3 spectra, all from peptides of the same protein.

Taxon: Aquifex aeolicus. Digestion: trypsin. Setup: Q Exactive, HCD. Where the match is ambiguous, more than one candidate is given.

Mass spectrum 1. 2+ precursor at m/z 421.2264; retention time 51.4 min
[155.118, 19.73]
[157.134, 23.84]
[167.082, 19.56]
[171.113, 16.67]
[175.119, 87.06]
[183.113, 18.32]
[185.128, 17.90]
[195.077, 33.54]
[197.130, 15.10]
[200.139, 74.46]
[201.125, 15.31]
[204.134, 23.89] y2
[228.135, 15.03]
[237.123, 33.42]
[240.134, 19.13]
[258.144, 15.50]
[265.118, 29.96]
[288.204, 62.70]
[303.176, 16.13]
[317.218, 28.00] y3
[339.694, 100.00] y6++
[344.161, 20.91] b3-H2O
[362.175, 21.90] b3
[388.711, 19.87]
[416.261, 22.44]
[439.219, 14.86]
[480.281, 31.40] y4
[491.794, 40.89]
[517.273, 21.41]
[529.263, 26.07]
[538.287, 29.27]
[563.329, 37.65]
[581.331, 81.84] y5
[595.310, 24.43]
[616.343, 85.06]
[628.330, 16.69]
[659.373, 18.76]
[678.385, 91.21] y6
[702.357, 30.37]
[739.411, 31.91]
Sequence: YPTYLGK
ID confidence: almost certain, 99%
Other candidates: none in contention

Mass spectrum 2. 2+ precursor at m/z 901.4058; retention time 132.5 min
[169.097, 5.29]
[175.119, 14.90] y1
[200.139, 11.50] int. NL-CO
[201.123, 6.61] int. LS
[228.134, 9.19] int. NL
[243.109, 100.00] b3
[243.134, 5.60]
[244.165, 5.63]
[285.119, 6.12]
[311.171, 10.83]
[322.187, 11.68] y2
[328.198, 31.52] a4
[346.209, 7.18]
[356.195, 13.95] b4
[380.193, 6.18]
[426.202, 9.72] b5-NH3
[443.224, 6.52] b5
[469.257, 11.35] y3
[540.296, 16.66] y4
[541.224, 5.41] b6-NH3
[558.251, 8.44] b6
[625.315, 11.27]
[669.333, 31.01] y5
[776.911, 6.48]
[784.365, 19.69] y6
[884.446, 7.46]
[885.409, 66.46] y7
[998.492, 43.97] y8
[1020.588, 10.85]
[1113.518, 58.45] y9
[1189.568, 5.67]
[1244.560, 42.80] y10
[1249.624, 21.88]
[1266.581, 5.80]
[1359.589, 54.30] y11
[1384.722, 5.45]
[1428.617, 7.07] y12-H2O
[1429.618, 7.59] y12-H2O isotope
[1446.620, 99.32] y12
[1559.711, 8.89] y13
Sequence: AGNLSDMDITDEAFFR
ID confidence: almost certain, 99%
Other candidates: none in contention

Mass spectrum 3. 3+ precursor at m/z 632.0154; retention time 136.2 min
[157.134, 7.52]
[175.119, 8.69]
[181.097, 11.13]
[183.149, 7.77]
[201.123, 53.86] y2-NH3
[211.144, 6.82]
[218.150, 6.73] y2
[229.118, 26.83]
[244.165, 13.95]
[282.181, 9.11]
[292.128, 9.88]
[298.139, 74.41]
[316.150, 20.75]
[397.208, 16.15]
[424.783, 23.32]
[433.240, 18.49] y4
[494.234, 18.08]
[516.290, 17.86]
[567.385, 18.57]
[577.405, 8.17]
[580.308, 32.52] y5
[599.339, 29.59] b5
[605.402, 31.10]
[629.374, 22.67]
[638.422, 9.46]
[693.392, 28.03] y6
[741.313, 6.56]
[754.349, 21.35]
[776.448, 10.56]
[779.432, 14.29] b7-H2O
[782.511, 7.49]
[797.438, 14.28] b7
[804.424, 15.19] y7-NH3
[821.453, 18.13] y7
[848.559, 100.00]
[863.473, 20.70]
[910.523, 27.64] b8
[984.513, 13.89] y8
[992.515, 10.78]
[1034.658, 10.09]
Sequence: KEELVPTLYQLFSQAK
ID confidence: almost certain, 99%
Other candidates: none in contention

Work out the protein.
PLD phosphodiesterase domain-containing protein (aq_1852, O67704).

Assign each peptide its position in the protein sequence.
KEELVPTLYQLFSQAK (6-21), AGNLSDMDITDEAFFR (55-70), YPTYLGK (282-288).

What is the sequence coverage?
That is 39 of 625 residues, so 6%.